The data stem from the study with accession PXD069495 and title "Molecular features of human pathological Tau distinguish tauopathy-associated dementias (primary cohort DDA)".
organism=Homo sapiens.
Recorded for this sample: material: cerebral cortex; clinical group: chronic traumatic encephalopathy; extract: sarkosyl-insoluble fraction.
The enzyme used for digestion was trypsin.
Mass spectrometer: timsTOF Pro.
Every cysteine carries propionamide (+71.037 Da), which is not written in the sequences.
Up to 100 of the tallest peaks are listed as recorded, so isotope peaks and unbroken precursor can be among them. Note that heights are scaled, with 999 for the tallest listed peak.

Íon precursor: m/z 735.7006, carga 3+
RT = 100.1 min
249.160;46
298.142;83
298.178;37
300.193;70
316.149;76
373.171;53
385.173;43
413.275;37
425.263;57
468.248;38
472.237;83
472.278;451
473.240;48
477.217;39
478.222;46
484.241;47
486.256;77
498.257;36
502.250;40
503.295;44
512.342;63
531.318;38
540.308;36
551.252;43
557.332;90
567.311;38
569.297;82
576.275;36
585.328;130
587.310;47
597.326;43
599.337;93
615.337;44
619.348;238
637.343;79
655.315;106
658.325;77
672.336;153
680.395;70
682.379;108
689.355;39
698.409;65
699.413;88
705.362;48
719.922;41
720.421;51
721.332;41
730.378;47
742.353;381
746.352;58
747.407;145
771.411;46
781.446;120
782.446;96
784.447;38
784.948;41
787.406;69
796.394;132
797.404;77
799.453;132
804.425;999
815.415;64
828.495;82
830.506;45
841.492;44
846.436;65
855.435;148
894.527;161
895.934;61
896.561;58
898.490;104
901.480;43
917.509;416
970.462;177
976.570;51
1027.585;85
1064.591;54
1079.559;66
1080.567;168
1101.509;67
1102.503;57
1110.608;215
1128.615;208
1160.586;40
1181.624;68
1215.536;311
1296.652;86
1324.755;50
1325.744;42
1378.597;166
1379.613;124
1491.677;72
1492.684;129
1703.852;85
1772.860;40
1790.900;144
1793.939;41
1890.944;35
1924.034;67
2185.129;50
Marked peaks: 425.26 y3 +HIR; 655.32 y5 +DD; 742.35 y6 +S; 855.44 y7 +L; 970.46 y8 +D; 1101.51 y9 +M; 551.25 y9++; 1215.54 y10 +N; 1378.60 y11 +Y; 1491.68 y12 +L; 746.35 y12++; 1703.85 y14 +LV; 1790.90 y15 +S; 895.93 y15++; 316.15 b3 +DSL; 502.25 b5 +VS; 615.34 b6 +L; 477.22 y8-NH3++; 1772.86 y15-H2O; 298.14 b3-H2O; 484.24 b5-H2O; 597.33 b6-H2O; 300.19 internal SLV; 413.28 internal LVSL; 1102.50 y9 13C; 1492.68 y12 13C
Candidate sequences:
#1 DSLVSLVLYNMDLSDDHIR, 99%
Molecular formula: C95H153N25O33S | Calculated mass: 2204.0783 Da | Intensity explained: 26% | Bond coverage: 13 of 18 | Protein's organism: Homo sapiens | Neutral mass: 2204.080 Da | Stretches of unproven order: D1-L3, H17-R19